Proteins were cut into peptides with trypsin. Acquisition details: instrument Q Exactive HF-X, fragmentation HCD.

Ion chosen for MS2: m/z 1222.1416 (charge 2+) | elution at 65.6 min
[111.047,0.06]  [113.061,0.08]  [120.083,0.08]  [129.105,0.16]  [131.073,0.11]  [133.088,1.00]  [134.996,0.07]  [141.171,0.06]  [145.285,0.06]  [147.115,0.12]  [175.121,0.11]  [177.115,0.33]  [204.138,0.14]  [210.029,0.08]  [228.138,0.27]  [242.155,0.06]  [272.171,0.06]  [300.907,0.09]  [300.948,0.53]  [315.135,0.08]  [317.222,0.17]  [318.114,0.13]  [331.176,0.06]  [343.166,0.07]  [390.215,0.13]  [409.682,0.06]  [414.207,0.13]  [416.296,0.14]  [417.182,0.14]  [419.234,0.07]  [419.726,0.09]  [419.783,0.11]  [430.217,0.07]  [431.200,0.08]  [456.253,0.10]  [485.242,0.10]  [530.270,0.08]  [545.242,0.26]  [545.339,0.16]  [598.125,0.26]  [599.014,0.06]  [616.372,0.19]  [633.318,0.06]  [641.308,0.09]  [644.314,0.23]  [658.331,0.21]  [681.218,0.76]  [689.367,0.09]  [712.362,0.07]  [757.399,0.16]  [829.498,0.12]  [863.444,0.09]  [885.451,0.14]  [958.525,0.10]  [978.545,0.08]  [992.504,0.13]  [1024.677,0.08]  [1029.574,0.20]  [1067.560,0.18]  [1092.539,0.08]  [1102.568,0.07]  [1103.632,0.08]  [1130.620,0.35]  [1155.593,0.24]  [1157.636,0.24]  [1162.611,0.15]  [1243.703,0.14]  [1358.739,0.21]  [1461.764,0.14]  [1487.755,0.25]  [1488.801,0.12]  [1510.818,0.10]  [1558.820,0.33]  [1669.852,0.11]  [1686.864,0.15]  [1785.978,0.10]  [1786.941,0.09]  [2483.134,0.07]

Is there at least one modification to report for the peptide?
Yes. Present: oxidation on W5.

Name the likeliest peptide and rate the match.
1. INIDW(ox)VQAEDITAENVAEVLGK (strong)

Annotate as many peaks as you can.
m/z 147.115: y1
m/z 204.138: y2
m/z 317.222: y3
m/z 416.296: y4
m/z 545.339: y5
m/z 616.372: y6
m/z 829.498: y8
m/z 958.525: y9
m/z 1029.574: y10
m/z 1130.620: y11
m/z 1243.703: y12
m/z 1358.739: y13
m/z 1558.820: y15
m/z 1686.864: y16
m/z 228.138: b2
m/z 456.253: b4
m/z 658.331: b5
m/z 757.399: b6
m/z 885.451: b7
m/z 129.105: y1-H2O
m/z 1669.852: y16-NH3
m/z 641.308: b5-NH3
m/z 315.135: internal AEN
m/z 343.166: internal NID
m/z 414.207: internal AENV
m/z 417.182: internal DW(ox)V
m/z 430.217: internal W(ox)VQ
m/z 431.200: internal IDW(ox)
m/z 530.270: internal IDW(ox)V
m/z 545.242: internal NIDW(ox)

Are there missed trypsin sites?
Zero missed sites.

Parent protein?
CTP synthase (pyrG, A0A1D2JY35, Brochothrix thermosphacta), residues 324 to 345.

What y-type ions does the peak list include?
y1, y2, y3, y4, y5, y6, y8, y9, y10, y11, y12, y13, y15 and y16.